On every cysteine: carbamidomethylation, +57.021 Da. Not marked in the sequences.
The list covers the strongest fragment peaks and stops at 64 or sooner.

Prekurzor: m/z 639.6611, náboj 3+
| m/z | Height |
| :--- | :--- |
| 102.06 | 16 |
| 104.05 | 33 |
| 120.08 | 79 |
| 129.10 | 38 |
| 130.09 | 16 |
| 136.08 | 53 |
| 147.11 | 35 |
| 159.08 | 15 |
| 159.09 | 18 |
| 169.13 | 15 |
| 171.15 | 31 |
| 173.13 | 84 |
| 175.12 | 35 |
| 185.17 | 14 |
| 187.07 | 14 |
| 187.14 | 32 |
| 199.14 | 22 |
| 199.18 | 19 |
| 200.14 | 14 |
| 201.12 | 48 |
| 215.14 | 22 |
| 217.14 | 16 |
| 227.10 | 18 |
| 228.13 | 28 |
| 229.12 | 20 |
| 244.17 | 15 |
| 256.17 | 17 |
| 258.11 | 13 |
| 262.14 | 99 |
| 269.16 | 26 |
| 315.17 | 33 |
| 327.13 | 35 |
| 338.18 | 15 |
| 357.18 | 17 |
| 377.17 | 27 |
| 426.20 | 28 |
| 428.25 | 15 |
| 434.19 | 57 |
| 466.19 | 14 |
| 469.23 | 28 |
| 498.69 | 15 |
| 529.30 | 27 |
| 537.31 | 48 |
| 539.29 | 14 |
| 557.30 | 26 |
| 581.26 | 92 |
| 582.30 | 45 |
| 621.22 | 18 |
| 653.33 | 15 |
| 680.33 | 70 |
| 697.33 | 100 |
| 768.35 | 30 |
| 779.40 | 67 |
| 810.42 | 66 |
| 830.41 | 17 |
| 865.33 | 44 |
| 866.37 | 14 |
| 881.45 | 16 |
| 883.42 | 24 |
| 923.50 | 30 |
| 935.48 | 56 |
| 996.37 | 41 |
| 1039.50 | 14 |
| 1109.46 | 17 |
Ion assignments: 147.11 (y1), 262.14 (y2), 377.17 (y3), 434.19 (y4), 581.26 (y5), 680.33 (y6), 779.40 (y7), 935.48 (y9), 201.12 (b2), 315.17 (b3), 428.25 (b4), 557.30 (b5), 883.42 (b8), 1039.50 (b10), 129.10 (y1-18), 130.09 (y1-17), 539.29 (b5-18), 173.13 (a2), 529.30 (a5), 171.15 (int(VV-28)), 199.14 (int(VV)), 200.14 (int(LN-28)), 227.10 (int(EP)), 228.13 (int(LN)), 256.17 (int(VGV)), 327.13 (int(PDN)), 357.18 (int(NLE)), 426.20 (int(PDNV)), 102.06 (imm E), 120.08 (imm F)
Matches:
1. SLNLEPDNVGVVVFGN(+0.98)DK	0.99
Molecular formula: C84H133N21O30; Calculated monoisotopic mass: 1915.9527 Da; Matched intensity: 55%; Source protein: ATP synthase F(1) complex subunit alpha, mitochondrial (ATP5F1A, P25705); Location: 106-123
Likely co-fragmented peptide: EHQEDPEMLIDLMYR, charge 3, m/z 640.30; its peaks: 175.12 (y1), 338.18 (y2), 469.23 (y3), 697.33 (y5), 810.42 (y6), 923.50 (y7), 996.37 (b8), 1109.46 (b9)

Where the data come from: The material is from Homo sapiens. The sample: material: colorectal tissue, microdissected cells (FFPE); clinical group: adenoma. Fragmentation | HCD.